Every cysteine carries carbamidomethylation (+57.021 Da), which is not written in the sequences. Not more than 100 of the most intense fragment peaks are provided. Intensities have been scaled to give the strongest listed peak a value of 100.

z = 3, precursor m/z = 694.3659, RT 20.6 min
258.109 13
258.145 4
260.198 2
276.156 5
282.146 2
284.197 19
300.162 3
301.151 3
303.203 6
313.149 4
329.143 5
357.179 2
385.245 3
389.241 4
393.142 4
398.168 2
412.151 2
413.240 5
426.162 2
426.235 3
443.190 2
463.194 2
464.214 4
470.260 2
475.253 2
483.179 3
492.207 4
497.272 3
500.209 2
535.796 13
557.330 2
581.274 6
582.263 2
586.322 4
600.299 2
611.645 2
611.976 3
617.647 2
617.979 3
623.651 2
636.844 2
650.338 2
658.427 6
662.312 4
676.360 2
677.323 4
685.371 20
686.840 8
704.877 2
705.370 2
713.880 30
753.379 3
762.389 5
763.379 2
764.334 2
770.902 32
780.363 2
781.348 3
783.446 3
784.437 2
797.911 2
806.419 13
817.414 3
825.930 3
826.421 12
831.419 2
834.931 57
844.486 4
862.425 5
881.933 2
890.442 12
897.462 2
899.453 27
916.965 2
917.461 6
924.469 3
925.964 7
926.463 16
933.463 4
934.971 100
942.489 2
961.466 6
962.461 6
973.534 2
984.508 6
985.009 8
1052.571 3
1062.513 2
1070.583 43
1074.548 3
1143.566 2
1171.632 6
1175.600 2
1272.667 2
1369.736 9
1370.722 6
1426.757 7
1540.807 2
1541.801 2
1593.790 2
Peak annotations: 276.156 = y2; 389.241 = y3; 658.427 = y5; 844.486 = y7; 973.534 = y8; 1070.583 = y9; 535.796 = y9 2+; 1171.632 = y10; 586.322 = y10 2+; 1272.667 = y11; 636.844 = y11 2+; 1369.736 = y12; 685.371 = y12 2+; 1426.757 = y13; 713.880 = y13 2+; 1540.807 = y14; 770.902 = y14 2+; 806.419 = y15 2+; 834.931 = y16 2+; 899.453 = y17 2+; 934.971 = y18 2+; 623.651 = y18 3+; 984.508 = y19 2+; 284.197 = b3; 413.240 = b4; 470.260 = b5; 258.145 = y2-H2O; 1052.571 = y9-H2O; 676.360 = y12-H2O 2+; 704.877 = y13-H2O 2+; 705.370 = y13-NH3 2+; 762.389 = y14-NH3 2+; 797.911 = y15-NH3 2+; 825.930 = y16-H2O 2+; 826.421 = y16-NH3 2+; 890.442 = y17-H2O 2+; 925.964 = y18-H2O 2+; 926.463 = y18-NH3 2+; 385.245 = a4; 258.109 = int AEG; 329.143 = int AEGA; 357.179 = int VAEG; 985.009 = y19 2+ 13C; 1541.801 = y14 13C
Candidate peptides:
1) LVAEGANGPTTPEADRILEK [99%]
PTMs: none | Molecular formula: C89H149N25O32 | Monoisotopic mass: 2080.0800 Da | Explained intensity: 76% | Bonds covered: 16 of 19 | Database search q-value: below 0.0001 | Source protein: Glu/Leu/Phe/Val dehydrogenase family protein (MXAN_4327, Q1D4C2) | Observed mass: 2080.076 Da | Stretches of unproven order: A14-D15, R16-I17, E19-K20
Further peaks fit a co-eluting peptide: SPQLAGEM(+15.99)PAELK [z=2] - 260.198 = y2; 313.149 = b3; 426.235 = b4; 497.272 = b5; 557.330 = y5; 961.466 = y9; 1074.548 = y10

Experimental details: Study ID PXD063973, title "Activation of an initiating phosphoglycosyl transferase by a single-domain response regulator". This sample is of Myxococcus xanthus DK 1622 origin. Sample conditions: strain: DK1622 background; material: cells. Cleaved with trypsin. The measurements used Orbitrap Exploris 480 as the mass spectrometer and HCD for fragmentation.